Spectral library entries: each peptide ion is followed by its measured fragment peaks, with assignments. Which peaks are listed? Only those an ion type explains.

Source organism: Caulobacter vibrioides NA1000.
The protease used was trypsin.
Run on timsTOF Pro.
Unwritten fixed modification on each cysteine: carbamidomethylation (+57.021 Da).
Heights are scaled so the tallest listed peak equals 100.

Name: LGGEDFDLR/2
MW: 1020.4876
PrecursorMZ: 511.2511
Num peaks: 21
228.135 2 b3
244.092 4 internal-GGE
288.203 25 y2
302.100 3 internal-GED
359.118 6 internal-GGED
386.201 3 y3-NH3
397.694 2 y6++
403.230 14 y3
426.197 3 y7++
454.186 2 b5-H2O
472.205 4 b5
533.272 2 y4-NH3
550.295 23 y4
665.324 50 y5
734.296 2 b7
776.362 2 y6-H2O
794.370 9 y6
833.382 2 y7-H2O
851.390 42 y7
890.399 9 y8-H2O
908.411 100 y8
Conf.: high